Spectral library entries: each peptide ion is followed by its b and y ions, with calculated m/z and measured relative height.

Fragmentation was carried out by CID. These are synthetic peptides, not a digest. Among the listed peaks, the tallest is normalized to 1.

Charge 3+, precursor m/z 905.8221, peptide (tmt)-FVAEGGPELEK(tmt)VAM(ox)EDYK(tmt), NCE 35
376.276 -> I=0.12 (y1)
377.239 -> I=0.25 (b1)
476.307 -> I=0.25 (b2)
539.339 -> I=1.00 (y2)
547.344 -> I=0.12 (b3)
654.366 -> I=0.12 (y3)
676.387 -> I=0.38 (b4)
790.430 -> I=0.12 (b6)
808.458 -> I=0.38 (b11^2)
850.471 -> I=0.12 (y10^2)
857.993 -> I=0.62 (b12^2)
893.511 -> I=0.25 (b13^2)
1001.481 -> I=0.12 (y6)
1016.525 -> I=0.12 (b8)
1020.540 -> I=0.25 (y14^2)
1085.061 -> I=0.12 (y15^2)
1089.064 -> I=0.88 (b16^2)
1120.580 -> I=0.12 (y16^2)
1170.595 -> I=0.25 (b17^2)
1258.652 -> I=0.12 (b10)

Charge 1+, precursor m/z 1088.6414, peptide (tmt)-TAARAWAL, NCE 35
331.218 -> I=0.05 (b1)
402.255 -> I=0.14 (b2)
473.292 -> I=0.18 (b3)
616.357 -> I=0.06 (y5)
629.393 -> I=0.50 (b4)
687.394 -> I=0.07 (y6)
700.430 -> I=0.15 (b5)
758.431 -> I=0.12 (y7)
886.510 -> I=0.25 (b6)
957.547 -> I=1.00 (b7)

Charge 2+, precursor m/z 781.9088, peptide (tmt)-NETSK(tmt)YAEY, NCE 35
344.213 -> I=0.06 (b1)
473.256 -> I=0.11 (b2)
509.800 -> I=0.17 (b5^2)
574.303 -> I=0.05 (b3)
591.332 -> I=0.31 (b6^2)
626.851 -> I=0.43 (b7^2)
661.335 -> I=0.02 (b4)
691.372 -> I=1.00 (b8^2)
902.482 -> I=0.04 (y5)
989.514 -> I=0.07 (y6)
1018.593 -> I=0.01 (b5)
1090.562 -> I=0.14 (y7)
1219.604 -> I=0.05 (y8)

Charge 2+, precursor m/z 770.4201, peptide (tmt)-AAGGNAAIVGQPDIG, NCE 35
372.244 -> I=0.02 (b2)
401.203 -> I=0.47 (y4)
529.262 -> I=0.03 (y5)
586.283 -> I=0.18 (y6)
600.330 -> I=0.03 (b5)
671.367 -> I=0.06 (b6)
685.352 -> I=0.26 (y7)
742.405 -> I=0.17 (b7)
798.436 -> I=0.06 (y8)
855.489 -> I=0.42 (b8)
869.473 -> I=0.02 (y9)
954.557 -> I=0.53 (b9)
1011.578 -> I=0.05 (b10)
1139.637 -> I=1.00 (b11)

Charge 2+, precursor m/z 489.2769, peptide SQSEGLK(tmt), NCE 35
216.098 -> I=0.33 (b2)
303.130 -> I=0.09 (b3)
338.216 -> I=0.02 (y4^2)
376.276 -> I=1.00 (y1)
381.732 -> I=0.06 (y5^2)
432.173 -> I=0.20 (b4)
445.761 -> I=0.07 (y6^2)
546.381 -> I=0.53 (y3)
602.278 -> I=0.28 (b6)
675.424 -> I=0.18 (y4)
762.456 -> I=0.79 (y5)

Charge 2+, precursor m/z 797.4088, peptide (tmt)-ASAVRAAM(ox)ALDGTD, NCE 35
502.281 -> I=0.02 (b8^2)
537.800 -> I=0.02 (b9^2)
594.342 -> I=0.11 (b10^2)
603.793 -> I=0.04 (y12^2)
651.856 -> I=1.00 (b11^2)
680.366 -> I=0.07 (b12^2)
714.446 -> I=0.02 (b5)
730.890 -> I=0.22 (b13^2)
1187.677 -> I=0.04 (b10)

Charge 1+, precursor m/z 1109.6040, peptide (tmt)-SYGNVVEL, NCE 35
480.266 -> I=0.05 (b2)
537.287 -> I=0.04 (b3)
651.330 -> I=0.39 (b4)
750.398 -> I=0.67 (b5)
793.409 -> I=0.03 (y7)
849.467 -> I=0.77 (b6)
978.509 -> I=1.00 (b7)

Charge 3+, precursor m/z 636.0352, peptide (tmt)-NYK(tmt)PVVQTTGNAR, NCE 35
246.156 -> I=0.04 (y2)
344.213 -> I=0.15 (b1)
360.199 -> I=0.02 (y3)
374.191 -> I=0.01 (y7^2)
417.220 -> I=0.07 (y4)
423.725 -> I=0.02 (y8^2)
432.771 -> I=0.99 (b3^2)
473.259 -> I=0.05 (y9^2)
481.297 -> I=0.09 (b4^2)
507.276 -> I=0.16 (b2)
518.268 -> I=0.17 (y5)
521.786 -> I=0.09 (y10^2)
530.831 -> I=1.00 (b5^2)
580.366 -> I=0.58 (b6^2)
619.316 -> I=0.40 (y6)
644.395 -> I=0.22 (b7^2)
694.919 -> I=0.26 (b8^2)
700.415 -> I=0.26 (y11^2)
745.443 -> I=0.12 (b9^2)
747.374 -> I=0.41 (y7)
773.953 -> I=0.10 (b10^2)
781.946 -> I=0.36 (y12^2)
830.975 -> I=0.23 (b11^2)
846.443 -> I=0.32 (y8)
864.534 -> I=0.11 (b3)
866.493 -> I=0.47 (b12^2)
945.511 -> I=0.05 (y9)
1042.564 -> I=0.58 (y10)
1060.656 -> I=0.05 (b5)
1159.724 -> I=0.04 (b6)